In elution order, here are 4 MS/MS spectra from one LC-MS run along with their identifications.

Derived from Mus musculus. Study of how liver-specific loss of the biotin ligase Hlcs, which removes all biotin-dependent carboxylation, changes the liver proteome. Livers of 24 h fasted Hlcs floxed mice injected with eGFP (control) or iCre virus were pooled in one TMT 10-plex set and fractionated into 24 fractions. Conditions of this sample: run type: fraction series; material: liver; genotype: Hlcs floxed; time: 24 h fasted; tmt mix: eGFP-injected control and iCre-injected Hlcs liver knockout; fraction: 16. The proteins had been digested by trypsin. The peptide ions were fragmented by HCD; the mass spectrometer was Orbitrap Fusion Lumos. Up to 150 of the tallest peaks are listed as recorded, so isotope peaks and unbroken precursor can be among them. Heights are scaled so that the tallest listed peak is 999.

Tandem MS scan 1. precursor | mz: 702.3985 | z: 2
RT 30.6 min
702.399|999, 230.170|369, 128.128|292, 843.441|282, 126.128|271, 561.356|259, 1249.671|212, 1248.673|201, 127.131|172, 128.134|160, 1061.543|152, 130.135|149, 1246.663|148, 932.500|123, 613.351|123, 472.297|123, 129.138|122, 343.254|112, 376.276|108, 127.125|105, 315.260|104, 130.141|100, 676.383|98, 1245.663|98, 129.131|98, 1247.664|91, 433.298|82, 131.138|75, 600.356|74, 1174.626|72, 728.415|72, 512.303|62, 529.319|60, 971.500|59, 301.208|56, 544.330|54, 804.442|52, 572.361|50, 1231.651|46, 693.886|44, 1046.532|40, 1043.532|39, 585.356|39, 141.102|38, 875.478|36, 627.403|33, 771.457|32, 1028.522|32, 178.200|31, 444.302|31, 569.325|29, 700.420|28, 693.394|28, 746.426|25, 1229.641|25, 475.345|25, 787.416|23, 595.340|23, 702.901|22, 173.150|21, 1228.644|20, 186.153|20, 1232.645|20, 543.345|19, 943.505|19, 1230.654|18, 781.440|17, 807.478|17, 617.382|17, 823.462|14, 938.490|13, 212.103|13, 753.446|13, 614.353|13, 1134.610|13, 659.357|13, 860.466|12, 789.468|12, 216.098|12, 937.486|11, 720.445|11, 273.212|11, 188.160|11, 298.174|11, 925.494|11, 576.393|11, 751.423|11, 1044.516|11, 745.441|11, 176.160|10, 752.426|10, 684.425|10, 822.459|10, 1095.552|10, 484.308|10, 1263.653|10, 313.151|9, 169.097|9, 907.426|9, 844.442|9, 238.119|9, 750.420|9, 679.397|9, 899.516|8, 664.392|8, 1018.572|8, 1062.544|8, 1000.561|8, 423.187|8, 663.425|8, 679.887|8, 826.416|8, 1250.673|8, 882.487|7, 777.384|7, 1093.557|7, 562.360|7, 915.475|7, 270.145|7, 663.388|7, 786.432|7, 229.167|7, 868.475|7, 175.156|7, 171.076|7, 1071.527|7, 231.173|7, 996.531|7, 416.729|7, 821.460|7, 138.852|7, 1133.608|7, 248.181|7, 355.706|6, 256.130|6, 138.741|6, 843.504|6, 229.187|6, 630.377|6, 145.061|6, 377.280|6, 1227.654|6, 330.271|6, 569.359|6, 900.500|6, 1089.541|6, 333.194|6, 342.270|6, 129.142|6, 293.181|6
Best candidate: [TMT6plex]-IEGAQN[Deamidated]QGK[TMT6plex], 99%
Annotation: 126.128 reporter ion | 127.125 reporter ion | 127.131 reporter ion | 128.128 reporter ion | 128.134 reporter ion | 129.131 reporter ion | 129.138 reporter ion | 129.142 reporter ion | 130.135 reporter ion | 130.141 reporter ion | 131.138 reporter ion | 230.170 whole tag | 231.173 whole tag isotope | 315.260 a1+ | 343.254 b1+ | 376.276 y1+ | 377.280 y1+ isotope | 433.298 y2+ | 444.302 a2+ | 472.297 b2+ | 529.319 b3+ | 543.345 y3-H2O+ | 544.330 y3-NH3+ | 561.356 y3+ | 562.360 y3+ isotope | 572.361 a4+ | 600.356 b4+ | 659.357 y4-NH3+ | 676.383 y4+ | 693.394 precursor-H2O++ | 693.886 precursor-NH3++ | 700.420 a5+ | 702.399 precursor++ | 702.901 precursor++ isotope | 728.415 b5+ | 787.416 y5-NH3+ | 804.442 y5+ | 826.416 b6-NH3+ | 843.441 b6+ | 844.442 b6+ isotope | 875.478 y6+ | 915.475 y7-NH3+ | 932.500 y7+ | 943.505 a7+ | 971.500 b7+ | 1028.522 b8+ | 1043.532 y8-H2O+ | 1044.516 y8-NH3+ | 1061.543 y8+ | 1062.544 y8+ isotope

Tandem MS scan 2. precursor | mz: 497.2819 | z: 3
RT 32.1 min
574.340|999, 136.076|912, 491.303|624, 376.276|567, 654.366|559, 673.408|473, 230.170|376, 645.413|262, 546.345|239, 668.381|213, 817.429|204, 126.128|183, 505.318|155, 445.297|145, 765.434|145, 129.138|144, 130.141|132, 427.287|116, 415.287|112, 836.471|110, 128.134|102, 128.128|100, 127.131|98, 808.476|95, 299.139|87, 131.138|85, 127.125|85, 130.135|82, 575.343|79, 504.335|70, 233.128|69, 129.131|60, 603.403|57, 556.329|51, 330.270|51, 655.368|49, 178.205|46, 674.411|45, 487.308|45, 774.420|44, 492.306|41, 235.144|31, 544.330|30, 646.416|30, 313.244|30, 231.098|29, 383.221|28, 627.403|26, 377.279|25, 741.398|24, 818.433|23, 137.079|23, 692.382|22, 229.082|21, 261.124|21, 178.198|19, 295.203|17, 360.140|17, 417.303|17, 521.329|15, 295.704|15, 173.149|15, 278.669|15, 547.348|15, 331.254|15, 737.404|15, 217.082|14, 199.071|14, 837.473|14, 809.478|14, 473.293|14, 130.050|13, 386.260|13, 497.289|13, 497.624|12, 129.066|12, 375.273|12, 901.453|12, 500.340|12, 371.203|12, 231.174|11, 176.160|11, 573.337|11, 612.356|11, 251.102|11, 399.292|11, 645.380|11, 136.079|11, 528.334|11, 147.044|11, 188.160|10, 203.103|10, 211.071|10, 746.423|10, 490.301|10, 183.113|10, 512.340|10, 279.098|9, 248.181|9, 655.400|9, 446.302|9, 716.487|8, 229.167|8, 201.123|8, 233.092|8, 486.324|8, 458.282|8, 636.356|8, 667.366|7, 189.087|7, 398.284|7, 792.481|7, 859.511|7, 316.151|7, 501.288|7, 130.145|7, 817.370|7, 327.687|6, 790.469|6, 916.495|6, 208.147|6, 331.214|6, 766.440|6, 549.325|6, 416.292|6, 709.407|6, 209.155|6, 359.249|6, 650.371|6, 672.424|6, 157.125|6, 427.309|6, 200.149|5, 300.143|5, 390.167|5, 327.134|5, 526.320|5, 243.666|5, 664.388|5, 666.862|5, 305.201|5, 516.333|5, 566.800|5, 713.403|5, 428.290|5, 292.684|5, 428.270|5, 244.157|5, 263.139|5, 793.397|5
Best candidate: K[TMT6plex]SEVYYDK[TMT6plex], 95%
Annotation: 126.128 reporter ion | 127.125 reporter ion | 127.131 reporter ion | 128.128 reporter ion | 128.134 reporter ion | 129.131 reporter ion | 129.138 reporter ion | 130.135 reporter ion | 130.141 reporter ion | 130.145 reporter ion | 131.138 reporter ion | 136.076 imm Y | 137.079 imm Y isotope | 189.087 int(SE-CO) | 199.071 int(SE-H2O) | 217.082 int(SE) | 230.170 whole tag | 231.174 whole tag isotope | 235.144 int(VY-CO) | 251.102 int(YD-CO) | 263.139 int(VY) | 278.669 b3-H2O++ | 279.098 int(YD) | 299.139 int(YY-CO) | 300.143 int(YY-CO) isotope | 316.151 int(SEV) | 327.134 int(YY) | 327.687 y3++ | 330.270 a1+ | 359.249 y1-NH3+ | 376.276 y1+ | 377.279 y1+ isotope | 417.303 a2+ | 427.287 b2-H2O+ | 428.270 b2-NH3+ | 428.290 b2-H2O+ isotope | 445.297 b2+ | 446.302 b2+ isotope | 473.293 y2-H2O+ | 491.303 y2+ | 492.306 y2+ isotope | 546.345 a3+ | 547.348 a3+ isotope | 556.329 b3-H2O+ | 574.340 b3+ | 575.343 b3+ isotope | 636.356 y3-H2O+ | 645.413 a4+ | 646.416 a4+ isotope | 654.366 y3+ | 655.368 y3+ isotope | 655.400 b4-H2O+ | 673.408 b4+ | 674.411 b4+ isotope | 808.476 a5+ | 809.478 a5+ isotope | 817.429 y4+ | 818.433 y4+ isotope | 836.471 b5+ | 837.473 b5+ isotope | 916.495 y5+

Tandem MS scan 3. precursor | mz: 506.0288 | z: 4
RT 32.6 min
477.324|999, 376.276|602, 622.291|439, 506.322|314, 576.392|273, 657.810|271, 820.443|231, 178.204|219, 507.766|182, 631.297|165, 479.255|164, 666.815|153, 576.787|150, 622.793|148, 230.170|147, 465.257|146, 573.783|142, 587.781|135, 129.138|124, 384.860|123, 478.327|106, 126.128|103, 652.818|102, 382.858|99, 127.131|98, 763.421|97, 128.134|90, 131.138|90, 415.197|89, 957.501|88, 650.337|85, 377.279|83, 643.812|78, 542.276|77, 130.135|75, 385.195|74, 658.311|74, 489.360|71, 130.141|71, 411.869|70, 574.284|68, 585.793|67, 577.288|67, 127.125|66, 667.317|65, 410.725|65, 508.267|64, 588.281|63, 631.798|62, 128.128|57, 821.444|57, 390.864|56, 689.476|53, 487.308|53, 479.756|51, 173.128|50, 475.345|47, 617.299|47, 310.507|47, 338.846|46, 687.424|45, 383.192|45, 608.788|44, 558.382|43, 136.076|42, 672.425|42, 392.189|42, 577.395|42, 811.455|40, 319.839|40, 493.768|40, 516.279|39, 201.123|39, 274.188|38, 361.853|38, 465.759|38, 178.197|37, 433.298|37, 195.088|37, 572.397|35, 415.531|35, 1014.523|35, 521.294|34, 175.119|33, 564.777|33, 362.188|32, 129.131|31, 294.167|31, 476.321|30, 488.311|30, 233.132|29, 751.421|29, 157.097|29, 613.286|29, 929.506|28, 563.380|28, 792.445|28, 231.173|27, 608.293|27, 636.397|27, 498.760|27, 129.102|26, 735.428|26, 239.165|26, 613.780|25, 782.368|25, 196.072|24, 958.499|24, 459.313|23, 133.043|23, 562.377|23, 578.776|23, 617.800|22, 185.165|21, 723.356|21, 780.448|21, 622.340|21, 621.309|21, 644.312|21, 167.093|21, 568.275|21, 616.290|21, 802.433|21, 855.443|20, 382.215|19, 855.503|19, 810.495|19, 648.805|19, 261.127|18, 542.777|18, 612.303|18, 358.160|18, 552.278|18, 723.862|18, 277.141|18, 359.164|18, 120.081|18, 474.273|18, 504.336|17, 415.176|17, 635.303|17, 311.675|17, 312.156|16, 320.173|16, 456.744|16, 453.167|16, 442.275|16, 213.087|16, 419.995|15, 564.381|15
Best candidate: HRVQELGHGC[Carbamidomethyl]SALVTK[TMT6plex], 99%
Annotation: 126.128 reporter ion | 127.125 reporter ion | 127.131 reporter ion | 128.128 reporter ion | 128.134 reporter ion | 129.131 reporter ion | 129.138 reporter ion | 130.135 reporter ion | 130.141 reporter ion | 131.138 reporter ion | 133.043 imm C(cam) | 167.093 int(GH-CO) | 173.128 int(VT-CO) | 195.088 int(GH) | 201.123 int(VT) | 230.170 whole tag | 231.173 whole tag isotope | 239.165 y2++ | 277.141 b2-NH3+ | 294.167 b2+ | 319.839 b8+++ | 320.173 b8+++ isotope | 338.846 b9+++ | 376.276 y1+ | 377.279 y1+ isotope | 382.215 b6++ | 392.189 b10+++ | 410.725 b7++ | 459.313 y2-H2O+ | 477.324 y2+ | 478.327 y2+ isotope | 479.255 b8++ | 479.756 b8++ isotope | 498.760 b9-H2O++ | 507.766 b9++ | 508.267 b9++ isotope | 521.294 b4+ | 558.382 y3-H2O+ | 576.392 y3+ | 577.395 y3+ isotope | 578.776 b10-H2O++ | 587.781 b10++ | 588.281 b10++ isotope | 622.291 b11-H2O++ | 622.340 a5+ | 622.793 b11-H2O++ isotope | 631.297 b11++ | 631.798 b11++ isotope | 650.337 b5+ | 657.810 b12-H2O++ | 658.311 b12-H2O++ isotope | 666.815 b12++ | 667.317 b12++ isotope | 689.476 y4+ | 723.356 b13++ | 723.862 b13++ isotope | 735.428 a6+ | 763.421 b6+ | 792.445 a7+ | 802.433 b7-H2O+ | 820.443 b7+ | 821.444 b7+ isotope | 929.506 a8+ | 957.501 b8+ | 958.499 b8+ isotope | 1014.523 b9+

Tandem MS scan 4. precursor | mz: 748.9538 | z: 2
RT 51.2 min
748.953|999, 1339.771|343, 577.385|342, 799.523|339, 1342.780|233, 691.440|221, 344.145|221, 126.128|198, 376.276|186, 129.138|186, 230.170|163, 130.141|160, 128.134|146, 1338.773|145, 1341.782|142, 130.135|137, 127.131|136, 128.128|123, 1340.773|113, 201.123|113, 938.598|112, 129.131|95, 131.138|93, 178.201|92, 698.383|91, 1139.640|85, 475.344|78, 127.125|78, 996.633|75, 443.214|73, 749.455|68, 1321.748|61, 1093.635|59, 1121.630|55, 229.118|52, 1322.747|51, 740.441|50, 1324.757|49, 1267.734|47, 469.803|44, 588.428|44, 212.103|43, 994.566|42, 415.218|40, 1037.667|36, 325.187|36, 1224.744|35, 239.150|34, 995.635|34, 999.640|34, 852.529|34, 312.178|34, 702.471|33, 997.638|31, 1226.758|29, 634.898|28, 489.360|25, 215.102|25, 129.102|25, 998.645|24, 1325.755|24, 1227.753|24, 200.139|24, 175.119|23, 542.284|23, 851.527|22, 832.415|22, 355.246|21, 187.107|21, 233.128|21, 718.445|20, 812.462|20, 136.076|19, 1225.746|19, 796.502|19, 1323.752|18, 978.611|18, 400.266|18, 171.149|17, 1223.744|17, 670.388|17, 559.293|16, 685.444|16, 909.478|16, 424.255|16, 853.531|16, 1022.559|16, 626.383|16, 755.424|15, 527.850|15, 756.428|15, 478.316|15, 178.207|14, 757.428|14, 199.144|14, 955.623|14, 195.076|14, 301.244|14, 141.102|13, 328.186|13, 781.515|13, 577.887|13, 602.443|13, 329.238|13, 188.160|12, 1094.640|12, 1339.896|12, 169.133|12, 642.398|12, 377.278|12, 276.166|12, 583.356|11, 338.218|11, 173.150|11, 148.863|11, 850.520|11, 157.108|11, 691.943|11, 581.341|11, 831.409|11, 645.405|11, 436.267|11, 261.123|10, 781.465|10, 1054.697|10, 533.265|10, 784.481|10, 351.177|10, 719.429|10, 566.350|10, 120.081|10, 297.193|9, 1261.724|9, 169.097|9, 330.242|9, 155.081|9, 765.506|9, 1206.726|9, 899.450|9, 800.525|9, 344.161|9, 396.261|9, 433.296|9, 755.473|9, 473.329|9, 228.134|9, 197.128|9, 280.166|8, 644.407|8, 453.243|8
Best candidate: DIDVVRPNIVK[TMT6plex], 99%
Annotation: 126.128 reporter ion | 127.125 reporter ion | 127.131 reporter ion | 128.128 reporter ion | 128.134 reporter ion | 129.131 reporter ion | 129.138 reporter ion | 130.135 reporter ion | 130.141 reporter ion | 131.138 reporter ion | 171.149 int(VV-CO) | 187.107 int(DV-CO) | 199.144 int(VV) | 200.139 int(NI-CO) | 201.123 a2+ | 212.103 int(PN) | 215.102 int(DV) | 228.134 int(NI) | 229.118 b2+ | 230.170 whole tag | 325.187 int(PNI) | 328.186 int(IDV) | 344.145 b3+ | 355.246 int(VVR) | 376.276 y1+ | 377.278 y1+ isotope | 400.266 y5++ | 415.218 a4+ | 424.255 int(PNIV) | 443.214 b4+ | 469.803 y6-NH3++ | 475.344 y2+ | 478.316 y6++ | 527.850 y7++ | 542.284 b5+ | 577.385 y8++ | 577.887 y8++ isotope | 588.428 y3+ | 626.383 y9-NH3++ | 634.898 y9++ | 670.388 a6+ | 685.444 y4-NH3+ | 691.440 y10++ | 691.943 y10++ isotope | 698.383 b6+ | 702.471 y4+ | 740.441 precursor-NH3++ | 748.953 precursor++ | 749.455 precursor++ isotope | 799.523 y5+ | 800.525 y5+ isotope | 909.478 b8+ | 938.598 y6-NH3+ | 955.623 y6+ | 994.566 a9+ | 1022.559 b9+ | 1037.667 y7-NH3+ | 1054.697 y7+ | 1093.635 a10+ | 1094.640 a10+ isotope | 1121.630 b10+